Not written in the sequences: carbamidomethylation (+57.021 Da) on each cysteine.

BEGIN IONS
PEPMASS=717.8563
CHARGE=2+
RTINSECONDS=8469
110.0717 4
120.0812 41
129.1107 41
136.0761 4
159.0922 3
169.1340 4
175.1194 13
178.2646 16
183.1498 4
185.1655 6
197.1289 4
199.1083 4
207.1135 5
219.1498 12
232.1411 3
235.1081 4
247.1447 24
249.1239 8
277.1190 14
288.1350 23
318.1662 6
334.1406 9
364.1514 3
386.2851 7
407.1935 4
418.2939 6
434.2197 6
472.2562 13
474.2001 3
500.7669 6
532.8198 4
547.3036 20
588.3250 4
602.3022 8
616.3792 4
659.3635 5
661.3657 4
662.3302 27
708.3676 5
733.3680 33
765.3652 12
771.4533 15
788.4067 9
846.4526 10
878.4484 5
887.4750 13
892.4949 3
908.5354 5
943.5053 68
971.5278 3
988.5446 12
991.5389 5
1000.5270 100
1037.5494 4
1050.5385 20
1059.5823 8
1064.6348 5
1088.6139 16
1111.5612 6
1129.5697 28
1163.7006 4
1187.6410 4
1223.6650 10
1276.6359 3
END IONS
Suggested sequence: ASFEGPLADLCVR
Confidence: 99%
Modified residues: only the fixed ones; Molecular formula: C62H99N17O20S; Calculated mass: 1433.6973 Da; Mass error: +0.5 ppm; Cleavages seen: 10 of 12; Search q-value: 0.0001; Protein match: Probable oxidoreductase protein, aldo/keto reductase family (RHE_CH00271, Q2KDJ2); Protein positions: 191-203; Residues whose order the peaks leave open: A1-S2, C11-V12
Peak assignments: 120.0812 imm(F); 175.1194 y1; 207.1135 internal-SF-28; 235.1081 internal-SF; 249.1239 internal-FE-28; 277.1190 internal-FE; 288.1350 b3-18; 334.1406 internal-FEG; 364.1514 internal-SFE; 434.2197 y3; 472.2562 y8^2; 474.2001 b5-18; 500.7669 y9^2; 547.3036 y4; 662.3302 y5; 733.3680 y6; 846.4526 y7; 943.5053 y8; 1000.5270 y9; 1111.5612 y10-18; 1129.5697 y10; 1276.6359 y11

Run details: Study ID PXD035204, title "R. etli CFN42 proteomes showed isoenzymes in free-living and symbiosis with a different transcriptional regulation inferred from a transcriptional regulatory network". The sample originates from Rhizobium etli CFN 42. Sample details: strain: CFN42; material: free-living cells; setting: free-living culture; time: 6 h growth; medium: minimal medium with ammonium chloride and succinate. Digestion enzyme: trypsin. Instrument: LTQ (fragmentation by HCD).